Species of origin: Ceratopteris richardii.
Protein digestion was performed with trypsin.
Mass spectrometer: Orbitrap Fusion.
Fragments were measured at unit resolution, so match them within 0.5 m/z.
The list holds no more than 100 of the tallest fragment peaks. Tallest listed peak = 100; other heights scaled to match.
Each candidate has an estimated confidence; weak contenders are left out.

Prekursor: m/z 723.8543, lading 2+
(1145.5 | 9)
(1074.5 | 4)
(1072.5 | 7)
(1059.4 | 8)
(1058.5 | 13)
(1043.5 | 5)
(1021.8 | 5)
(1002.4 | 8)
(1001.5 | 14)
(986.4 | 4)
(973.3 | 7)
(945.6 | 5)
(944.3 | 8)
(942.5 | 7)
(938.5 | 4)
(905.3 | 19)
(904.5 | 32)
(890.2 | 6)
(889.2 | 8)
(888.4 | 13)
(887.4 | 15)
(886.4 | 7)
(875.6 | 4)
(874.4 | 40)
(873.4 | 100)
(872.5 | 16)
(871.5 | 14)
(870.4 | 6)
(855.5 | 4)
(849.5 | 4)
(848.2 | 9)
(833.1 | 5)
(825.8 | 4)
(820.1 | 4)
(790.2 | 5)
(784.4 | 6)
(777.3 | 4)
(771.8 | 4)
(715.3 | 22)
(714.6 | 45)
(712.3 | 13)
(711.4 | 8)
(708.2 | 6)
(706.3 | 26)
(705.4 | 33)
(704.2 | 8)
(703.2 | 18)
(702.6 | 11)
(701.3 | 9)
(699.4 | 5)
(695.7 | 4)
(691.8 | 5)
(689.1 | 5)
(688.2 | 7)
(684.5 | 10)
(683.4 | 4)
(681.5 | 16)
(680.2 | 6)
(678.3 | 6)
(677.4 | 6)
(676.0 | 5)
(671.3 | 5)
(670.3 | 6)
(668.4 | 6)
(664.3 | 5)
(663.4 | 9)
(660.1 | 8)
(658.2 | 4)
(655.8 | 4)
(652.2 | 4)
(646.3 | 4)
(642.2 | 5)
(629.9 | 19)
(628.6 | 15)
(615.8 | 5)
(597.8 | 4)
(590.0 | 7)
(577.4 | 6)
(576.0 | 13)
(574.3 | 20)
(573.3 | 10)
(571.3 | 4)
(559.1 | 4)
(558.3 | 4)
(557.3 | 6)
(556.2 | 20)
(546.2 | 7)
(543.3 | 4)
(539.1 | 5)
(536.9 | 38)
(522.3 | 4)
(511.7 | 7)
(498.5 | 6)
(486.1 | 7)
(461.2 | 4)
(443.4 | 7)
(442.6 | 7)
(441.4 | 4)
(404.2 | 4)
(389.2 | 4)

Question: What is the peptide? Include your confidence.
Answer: GMLSGGAPLSGDTQR
Reliability: 0.99

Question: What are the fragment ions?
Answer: 404.2 -> y3; 576.0 -> y5; 663.4 -> y6; 873.4 -> y8; 944.3 -> y9; 1001.5 -> y10; 1058.5 -> y11; 1145.5 -> y12; 573.3 -> y12²⁺; 629.9 -> y13²⁺; 389.2 -> b4; 574.3 -> b7; 784.4 -> b9; 871.5 -> b10; 1043.5 -> b12; 646.3 -> y6-NH3; 855.5 -> y8-H2O; 556.2 -> b7-H2O; 714.6 -> prec-H2O²⁺; 557.3 -> b7-H2O M+1; 664.3 -> y6 M+1; 874.4 -> y8 M+1; 1002.4 -> y10 M+1; 1059.4 -> y11 M+1

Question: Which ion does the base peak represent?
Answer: The ion y8 gives the peak at m/z 873.4; it corresponds to the last 8 residues (PLSGDTQR), charge 1+.

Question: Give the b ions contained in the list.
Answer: b4, b7, b9, b10 and b12.

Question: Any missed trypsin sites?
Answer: Zero missed sites.